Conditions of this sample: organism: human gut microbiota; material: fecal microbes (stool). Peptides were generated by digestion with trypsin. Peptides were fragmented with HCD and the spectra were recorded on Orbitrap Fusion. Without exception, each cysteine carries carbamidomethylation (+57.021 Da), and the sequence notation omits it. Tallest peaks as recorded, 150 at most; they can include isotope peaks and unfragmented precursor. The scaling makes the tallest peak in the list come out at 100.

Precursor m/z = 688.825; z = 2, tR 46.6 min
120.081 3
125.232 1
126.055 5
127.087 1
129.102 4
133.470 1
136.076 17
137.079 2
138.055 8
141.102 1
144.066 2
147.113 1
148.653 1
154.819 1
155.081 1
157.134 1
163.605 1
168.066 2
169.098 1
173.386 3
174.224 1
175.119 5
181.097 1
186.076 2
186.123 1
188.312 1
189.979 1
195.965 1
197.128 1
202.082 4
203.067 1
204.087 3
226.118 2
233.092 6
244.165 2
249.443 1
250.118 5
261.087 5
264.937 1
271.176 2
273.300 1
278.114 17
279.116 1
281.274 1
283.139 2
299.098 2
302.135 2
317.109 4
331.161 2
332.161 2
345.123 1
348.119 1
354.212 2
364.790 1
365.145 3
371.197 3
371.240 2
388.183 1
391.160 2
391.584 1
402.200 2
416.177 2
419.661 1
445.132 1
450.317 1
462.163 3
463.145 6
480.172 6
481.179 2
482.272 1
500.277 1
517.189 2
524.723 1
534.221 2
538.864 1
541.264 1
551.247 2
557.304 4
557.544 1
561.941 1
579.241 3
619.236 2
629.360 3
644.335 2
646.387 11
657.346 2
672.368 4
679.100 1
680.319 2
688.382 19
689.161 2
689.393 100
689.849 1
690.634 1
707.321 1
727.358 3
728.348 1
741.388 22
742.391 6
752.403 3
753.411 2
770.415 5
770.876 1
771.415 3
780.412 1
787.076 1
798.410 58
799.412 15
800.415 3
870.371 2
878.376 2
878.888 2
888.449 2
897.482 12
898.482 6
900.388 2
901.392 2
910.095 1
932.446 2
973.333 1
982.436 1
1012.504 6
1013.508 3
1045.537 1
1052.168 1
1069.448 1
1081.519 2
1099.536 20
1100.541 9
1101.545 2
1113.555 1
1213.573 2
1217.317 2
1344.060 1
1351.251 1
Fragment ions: 127.09 -> int GP-28; 136.08 -> imm Y; 137.08 -> imm Y iso1; 155.08 -> int GP; 175.12 -> y1; 197.13 -> int PV; 202.08 -> int NS; 203.07 -> int SD; 250.12 -> a2; 261.09 -> b2-17; 278.11 -> b2; 279.12 -> b2 iso1; 299.10 -> int NSD-18; 302.14 -> int SDV; 317.11 -> int NSD; 348.12 -> b3-17; 354.21 -> y3-17; 365.15 -> b3; 371.20 -> y7^2; 371.24 -> y3; 416.18 -> int NSDV; 462.16 -> b4-18; 463.15 -> b4-17; 480.17 -> b4; 481.18 -> b4 iso1; 482.27 -> y4-18; 500.28 -> y4; 541.26 -> y11-18^2; 551.25 -> a5; 557.30 -> y5; 579.24 -> b5; 619.24 -> b6-17; 644.34 -> y6; 741.39 -> y7; 742.39 -> y7 iso1; 798.41 -> y8; 799.41 -> y8 iso1; 800.42 -> y8 iso2; 897.48 -> y9; 898.48 -> y9 iso1; 1012.50 -> y10; 1013.51 -> y10 iso1; 1081.52 -> y11-18; 1099.54 -> y11; 1100.54 -> y11 iso1; 1101.55 -> y11 iso2; 1213.57 -> y12
Peptide: YNSDVGPSGT[Formyl]PVR
Conf.: 0.90
PTMs: formylation on T10
Backbone bonds with an ion: 11 of 12
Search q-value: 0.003